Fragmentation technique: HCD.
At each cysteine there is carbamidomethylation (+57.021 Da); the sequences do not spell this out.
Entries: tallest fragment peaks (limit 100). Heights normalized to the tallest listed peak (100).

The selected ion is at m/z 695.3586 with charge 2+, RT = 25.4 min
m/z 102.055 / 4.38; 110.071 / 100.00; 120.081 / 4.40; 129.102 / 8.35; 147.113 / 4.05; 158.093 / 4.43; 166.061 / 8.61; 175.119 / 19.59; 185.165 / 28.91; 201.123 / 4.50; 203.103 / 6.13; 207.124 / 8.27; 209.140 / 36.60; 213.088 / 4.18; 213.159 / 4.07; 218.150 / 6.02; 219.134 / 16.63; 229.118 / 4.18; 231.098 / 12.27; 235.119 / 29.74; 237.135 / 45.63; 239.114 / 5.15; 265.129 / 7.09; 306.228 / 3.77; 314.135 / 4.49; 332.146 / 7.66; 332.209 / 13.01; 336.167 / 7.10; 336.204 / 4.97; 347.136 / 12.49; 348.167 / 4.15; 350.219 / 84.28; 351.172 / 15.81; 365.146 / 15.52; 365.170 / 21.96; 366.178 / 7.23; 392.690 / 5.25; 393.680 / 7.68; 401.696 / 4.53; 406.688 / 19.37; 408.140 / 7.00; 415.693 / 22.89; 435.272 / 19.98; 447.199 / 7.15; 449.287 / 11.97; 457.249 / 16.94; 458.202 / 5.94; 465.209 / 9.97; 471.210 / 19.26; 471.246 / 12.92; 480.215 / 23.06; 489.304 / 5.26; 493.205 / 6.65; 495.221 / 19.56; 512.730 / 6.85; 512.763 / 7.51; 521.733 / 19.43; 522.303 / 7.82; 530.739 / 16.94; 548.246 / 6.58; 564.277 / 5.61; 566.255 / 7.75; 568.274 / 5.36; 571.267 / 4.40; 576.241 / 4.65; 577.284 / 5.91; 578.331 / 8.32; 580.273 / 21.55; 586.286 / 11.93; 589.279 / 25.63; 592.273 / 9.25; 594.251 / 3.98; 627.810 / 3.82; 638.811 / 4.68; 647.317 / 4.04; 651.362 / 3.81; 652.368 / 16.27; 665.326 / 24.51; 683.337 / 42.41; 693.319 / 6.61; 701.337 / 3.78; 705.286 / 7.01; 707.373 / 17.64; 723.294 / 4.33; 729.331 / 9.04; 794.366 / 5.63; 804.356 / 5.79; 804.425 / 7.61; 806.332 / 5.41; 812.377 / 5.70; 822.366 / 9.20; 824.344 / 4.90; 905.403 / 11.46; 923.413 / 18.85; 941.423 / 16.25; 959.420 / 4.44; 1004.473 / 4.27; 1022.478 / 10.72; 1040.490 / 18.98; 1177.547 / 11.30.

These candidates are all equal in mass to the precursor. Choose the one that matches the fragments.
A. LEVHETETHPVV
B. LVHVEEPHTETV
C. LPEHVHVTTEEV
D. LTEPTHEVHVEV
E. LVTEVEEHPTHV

Option B. Matched b and y ion counts: 1 for A, 17 for B, 2 for C, 1 for D and 4 for E.

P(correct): 0.99
What each peak is: imm. E (102.055) | imm. H (110.071) | a(2) (185.165) | y(2)-H2O (201.123) | internal TE-CO (203.103) | internal PH-CO (207.124) | internal VH-CO (209.140) | internal TE-H2O (213.088) | b(2) (213.159) | y(2) (219.134) | internal VE (229.118) | internal TE (231.098) | internal PH (235.119) | internal VH (237.135) | internal HT (239.114) | internal TET-H2O (314.135) | internal TET (332.146) | b(3)-H2O (332.209) | internal PHT (336.167) | internal VHV (336.204) | internal HVE-H2O (348.167) | b(3) (350.219) | internal HVE (366.178) | b(4) (449.287) | internal EPHT (465.209) | y(8) 2+ (471.210) | b(8) 2+ (471.246) | internal EEPH (493.205) | internal HVEE (495.221) | b(9)-H2O 2+ (512.763) | internal PHTET (566.255) | y(5)-H2O (568.274) | b(10)-H2O 2+ (577.284) | b(5) (578.331) | y(10)-H2O 2+ (580.273) | y(5) (586.286) | y(10) 2+ (589.279) | b(11)-H2O 2+ (627.810) | y(11) 2+ (638.811) | y(6)-H2O (665.326) | y(6) (683.337) | b(6) (707.373) | y(7)-H2O (794.366) | b(7) (804.425) | y(7) (812.377) | y(8)-H2O (923.413) | y(8) (941.423) | y(9)-H2O (1022.478) | y(9) (1040.490) | y(10) (1177.547)